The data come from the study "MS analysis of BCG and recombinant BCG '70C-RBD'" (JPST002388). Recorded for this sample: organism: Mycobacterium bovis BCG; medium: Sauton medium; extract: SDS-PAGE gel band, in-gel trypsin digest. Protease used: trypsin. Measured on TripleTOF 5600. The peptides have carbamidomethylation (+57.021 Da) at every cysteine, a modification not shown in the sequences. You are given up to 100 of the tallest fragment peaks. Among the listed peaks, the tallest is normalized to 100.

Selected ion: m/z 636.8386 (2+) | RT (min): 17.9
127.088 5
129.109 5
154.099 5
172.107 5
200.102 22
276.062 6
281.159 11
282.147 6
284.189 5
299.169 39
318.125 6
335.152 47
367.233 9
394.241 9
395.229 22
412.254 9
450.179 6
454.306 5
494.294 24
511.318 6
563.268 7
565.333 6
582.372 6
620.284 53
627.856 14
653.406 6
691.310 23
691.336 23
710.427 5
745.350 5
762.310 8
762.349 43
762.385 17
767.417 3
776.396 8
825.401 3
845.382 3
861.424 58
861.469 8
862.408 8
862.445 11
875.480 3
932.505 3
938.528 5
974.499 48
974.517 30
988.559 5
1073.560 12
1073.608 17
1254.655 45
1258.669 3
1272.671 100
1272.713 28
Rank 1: QAVIVAAGLDCR
Match probability: 99%
Monoisotopic mass: 1271.6656 Da
Precursor mass error: -2.3 ppm
Intensity explained: 66%
Backbone bonds with an ion: 9 of 11
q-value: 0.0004
Order not fixed by the main ion series: Q1-A2, C11-R12
Annotation: [(172.107, "a2"), (200.102, "b2"), (276.062, "int. DC"), (281.159, "b3-H2O"), (282.147, "b3-NH3"), (299.169, "b3"), (318.125, "y2-NH3"), (335.152, "y2"), (394.241, "b4-H2O"), (395.229, "b4-NH3"), (412.254, "b4"), (450.179, "y3"), (494.294, "b5-NH3"), (511.318, "b5"), (563.268, "y4"), (565.333, "b6-NH3"), (582.372, "b6"), (620.284, "y5"), (653.406, "b7"), (691.310, "y6"), (710.427, "b8"), (762.349, "y7"), (861.424, "y8"), (938.528, "b10"), (974.517, "y9"), (1073.560, "y10"), (1272.671, "p")]